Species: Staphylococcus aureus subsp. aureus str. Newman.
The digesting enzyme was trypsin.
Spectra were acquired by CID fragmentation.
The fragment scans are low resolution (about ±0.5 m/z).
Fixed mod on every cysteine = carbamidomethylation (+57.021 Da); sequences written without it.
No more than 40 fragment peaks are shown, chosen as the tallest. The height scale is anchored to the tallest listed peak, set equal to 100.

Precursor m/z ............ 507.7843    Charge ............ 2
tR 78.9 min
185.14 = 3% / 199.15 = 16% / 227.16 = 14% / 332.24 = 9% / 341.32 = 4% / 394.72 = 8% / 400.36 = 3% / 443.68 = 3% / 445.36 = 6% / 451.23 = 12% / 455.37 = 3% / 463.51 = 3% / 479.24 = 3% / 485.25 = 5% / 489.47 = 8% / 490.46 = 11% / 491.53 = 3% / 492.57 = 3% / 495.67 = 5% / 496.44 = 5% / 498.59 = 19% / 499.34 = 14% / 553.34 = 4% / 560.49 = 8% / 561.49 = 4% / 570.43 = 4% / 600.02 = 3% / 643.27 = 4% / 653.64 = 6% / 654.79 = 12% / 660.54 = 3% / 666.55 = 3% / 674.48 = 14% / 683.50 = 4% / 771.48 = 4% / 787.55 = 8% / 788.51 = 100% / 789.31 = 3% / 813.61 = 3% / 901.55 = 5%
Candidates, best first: {"LLNNDIFR(+10)": "secure, 99%"}
PTMs: a heavy SILAC label on R8
Calculated mass: 1013.5533 Da
Mass error: +0.7 ppm
Backbone bonds with an ion: 7 of 7
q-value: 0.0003
Neutral mass: 1013.554 Da
Ions assigned:
  185.14 y1
  199.15 a2
  227.16 b2
  332.24 y2
  341.32 b3
  445.36 y3
  451.23 y7(2+)
  455.37 b4
  498.59 parent-H2O(2+)
  553.34 b5-NH3
  560.49 y4
  561.49 y4 13C
  570.43 b5
  666.55 b6-NH3
  674.48 y5
  683.50 b6
  771.48 y6-NH3
  788.51 y6
  813.61 b7-NH3
  901.55 y7